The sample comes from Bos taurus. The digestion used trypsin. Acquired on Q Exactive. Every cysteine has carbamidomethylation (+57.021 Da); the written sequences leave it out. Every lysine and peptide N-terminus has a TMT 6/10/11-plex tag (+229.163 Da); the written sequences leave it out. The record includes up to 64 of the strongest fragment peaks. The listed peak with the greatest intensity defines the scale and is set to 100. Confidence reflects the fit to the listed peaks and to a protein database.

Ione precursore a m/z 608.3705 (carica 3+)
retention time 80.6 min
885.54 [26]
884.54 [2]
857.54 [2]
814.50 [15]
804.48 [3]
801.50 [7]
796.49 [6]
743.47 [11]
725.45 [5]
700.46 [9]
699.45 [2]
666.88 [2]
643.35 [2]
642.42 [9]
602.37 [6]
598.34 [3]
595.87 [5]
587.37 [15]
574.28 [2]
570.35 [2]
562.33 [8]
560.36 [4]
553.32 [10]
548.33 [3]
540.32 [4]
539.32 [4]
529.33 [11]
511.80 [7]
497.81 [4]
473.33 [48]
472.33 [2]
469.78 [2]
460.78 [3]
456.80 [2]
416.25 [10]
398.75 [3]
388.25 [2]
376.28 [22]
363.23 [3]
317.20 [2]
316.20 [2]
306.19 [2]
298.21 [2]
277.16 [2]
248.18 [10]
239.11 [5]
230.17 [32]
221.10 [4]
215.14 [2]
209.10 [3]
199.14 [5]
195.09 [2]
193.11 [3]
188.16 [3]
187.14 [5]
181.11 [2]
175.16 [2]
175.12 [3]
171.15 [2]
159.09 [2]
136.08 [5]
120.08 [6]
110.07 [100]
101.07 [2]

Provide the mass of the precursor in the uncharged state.
That works out to 1822.090 Da: (m/z − 1.00728) × 3.

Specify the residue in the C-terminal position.
Lysine, symbol K.

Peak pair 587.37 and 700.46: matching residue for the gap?
Peak-to-peak difference 113.09; matches leucine or isoleucine (L/I), residue mass 113.08.

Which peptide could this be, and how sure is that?
WILTAAHTINPK
Confidence in the match: 99%

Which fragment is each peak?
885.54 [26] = b6
884.54 [2] = ?
857.54 [2] = a6
814.50 [15] = b5
804.48 [3] = ?
801.50 [7] = y5
796.49 [6] = b5-H2O
743.47 [11] = b4
725.45 [5] = b4-H2O
700.46 [9] = y4
699.45 [2] = ?
666.88 [2] = b10-H2O++
643.35 [2] = ?
642.42 [9] = b3
602.37 [6] = precursor-H2O+++
598.34 [3] = ?
595.87 [5] = ?
587.37 [15] = y3
574.28 [2] = ?
570.35 [2] = y3-NH3
562.33 [8] = b8++
560.36 [4] = ?
553.32 [10] = b8-H2O++
548.33 [3] = ?
540.32 [4] = ?
539.32 [4] = ?
529.33 [11] = b2
511.80 [7] = b7++
497.81 [4] = ?
473.33 [48] = y2
472.33 [2] = ?
469.78 [2] = y6++
460.78 [3] = y6-H2O++
456.80 [2] = ?
416.25 [10] = b1
398.75 [3] = ?
388.25 [2] = a1
376.28 [22] = y1
363.23 [3] = ?
317.20 [2] = ?
316.20 [2] = ?
306.19 [2] = ?
298.21 [2] = ?
277.16 [2] = ?
248.18 [10] = ?
239.11 [5] = internal HT
230.17 [32] = whole tag
221.10 [4] = internal HT-H2O
215.14 [2] = internal LT
209.10 [3] = internal AH
199.14 [5] = ?
195.09 [2] = ?
193.11 [3] = ?
188.16 [3] = ?
187.14 [5] = internal LT-CO
181.11 [2] = internal AH-CO
175.16 [2] = ?
175.12 [3] = ?
171.15 [2] = ?
159.09 [2] = Imm-W
136.08 [5] = ?
120.08 [6] = ?
110.07 [100] = Imm-H
101.07 [2] = ?